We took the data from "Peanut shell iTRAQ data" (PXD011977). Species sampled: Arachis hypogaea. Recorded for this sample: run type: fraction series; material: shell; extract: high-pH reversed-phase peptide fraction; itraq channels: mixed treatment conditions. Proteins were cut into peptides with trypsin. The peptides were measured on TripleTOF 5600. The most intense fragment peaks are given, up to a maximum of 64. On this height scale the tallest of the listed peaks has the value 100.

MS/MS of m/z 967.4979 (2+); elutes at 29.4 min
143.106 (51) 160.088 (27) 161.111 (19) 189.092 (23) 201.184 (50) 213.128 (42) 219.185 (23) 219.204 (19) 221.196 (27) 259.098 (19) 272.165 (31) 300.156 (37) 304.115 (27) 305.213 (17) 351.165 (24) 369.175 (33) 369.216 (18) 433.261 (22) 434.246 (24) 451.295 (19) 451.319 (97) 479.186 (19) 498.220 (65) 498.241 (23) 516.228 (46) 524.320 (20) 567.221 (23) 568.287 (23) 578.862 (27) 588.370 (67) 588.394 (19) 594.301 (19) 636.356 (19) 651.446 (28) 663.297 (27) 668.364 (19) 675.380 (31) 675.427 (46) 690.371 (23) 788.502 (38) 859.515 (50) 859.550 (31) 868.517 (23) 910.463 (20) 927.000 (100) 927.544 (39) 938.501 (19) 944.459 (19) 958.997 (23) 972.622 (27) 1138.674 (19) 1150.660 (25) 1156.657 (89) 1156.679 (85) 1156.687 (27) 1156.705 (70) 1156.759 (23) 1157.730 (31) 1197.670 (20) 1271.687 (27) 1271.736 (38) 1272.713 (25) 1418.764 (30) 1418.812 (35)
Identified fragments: 213.128 b2; 272.165 a3; 300.156 b3; 304.115 int(SSE); 305.213 whole tag; 369.175 b4-H2O; 369.216 int(PSLA); 451.319 y1; 479.186 int(SEFD); 498.220 b5-H2O; 516.228 b5; 578.862 y8++; 588.370 y2; 636.356 y9++; 663.297 b6; 675.427 y3; 788.502 y4; 859.515 y5; 958.997 p-NH3++; 972.622 y6; 1138.674 y8-H2O; 1156.705 y8; 1271.736 y9; 1418.812 y10
Sequence: (+42.01)-AVSSEFDPSLALSHK(+304.21)
Certainty: high
Modifications: acetylation on the N-terminus and an iTRAQ 8-plex tag on K15 | Chemical formula: C79[13C]7H136N21[15N]O28 | Calculated monoisotopic mass: 1933.0100 Da | Precursor error: -14.8 ppm | Share of listed intensity explained: 43% | Backbone bonds with an ion: 11 of 14 | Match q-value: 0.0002 | Neutral mass: 1932.981 Da